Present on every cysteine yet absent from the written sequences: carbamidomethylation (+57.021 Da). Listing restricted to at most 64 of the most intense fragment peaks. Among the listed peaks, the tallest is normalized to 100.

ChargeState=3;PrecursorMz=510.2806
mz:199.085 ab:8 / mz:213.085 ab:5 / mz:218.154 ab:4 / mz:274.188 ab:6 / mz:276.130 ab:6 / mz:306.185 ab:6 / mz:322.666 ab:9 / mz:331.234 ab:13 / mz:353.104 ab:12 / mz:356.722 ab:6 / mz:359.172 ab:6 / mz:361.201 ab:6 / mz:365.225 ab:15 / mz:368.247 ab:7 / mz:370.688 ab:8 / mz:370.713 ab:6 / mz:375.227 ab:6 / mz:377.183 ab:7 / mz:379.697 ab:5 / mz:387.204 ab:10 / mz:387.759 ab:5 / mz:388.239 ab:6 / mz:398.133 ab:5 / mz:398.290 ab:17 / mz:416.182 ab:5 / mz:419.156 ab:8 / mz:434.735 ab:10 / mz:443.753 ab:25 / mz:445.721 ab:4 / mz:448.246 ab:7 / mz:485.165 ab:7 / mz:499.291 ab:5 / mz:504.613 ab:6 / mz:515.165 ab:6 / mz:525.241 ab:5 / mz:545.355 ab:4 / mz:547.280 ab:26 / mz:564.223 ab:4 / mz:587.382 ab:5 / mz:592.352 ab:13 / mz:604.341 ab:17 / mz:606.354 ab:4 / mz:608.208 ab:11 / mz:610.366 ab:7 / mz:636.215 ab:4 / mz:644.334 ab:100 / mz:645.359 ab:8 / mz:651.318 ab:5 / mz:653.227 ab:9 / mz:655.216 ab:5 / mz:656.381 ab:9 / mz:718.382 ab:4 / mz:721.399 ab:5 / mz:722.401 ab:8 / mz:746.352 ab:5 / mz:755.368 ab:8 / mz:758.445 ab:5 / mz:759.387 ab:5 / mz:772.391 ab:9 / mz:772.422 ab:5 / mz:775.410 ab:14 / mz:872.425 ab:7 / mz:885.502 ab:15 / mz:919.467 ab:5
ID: RKLPDFQPGDTVR (near certain)
Modifications: none
Molecular formula: C67H109N21O20
Theoretical neutral mass: 1527.8158 Da
Cleavages seen: 6 of 12
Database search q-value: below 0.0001
Protein's organism: Brucella abortus
Order taken from the database: R1-L3, P4-D5, G9-T11, V12-R13
Peak labels: 274.188 is y(2) | 322.666 is y(6)^2 | 370.713 is b(6)-17^2 | 398.290 is b(3) | 434.735 is b(7)-17^2 | 504.613 is p-17^3 | 547.280 is y(5) | 592.352 is b(5)-18 | 610.366 is b(5) | 644.334 is y(6) | 755.368 is y(7)-17 | 772.391 is y(7) | 885.502 is b(7) | 919.467 is y(8)

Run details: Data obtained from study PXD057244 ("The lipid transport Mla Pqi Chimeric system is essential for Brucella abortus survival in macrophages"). Organism of origin: Brucella abortus. The sample: material: cell lysate; extract: Strep-tag affinity pull-down of MpcA (MagStrep XT beads). The enzyme used for digestion was trypsin. The experiment used timsTOF Pro as its mass spectrometer.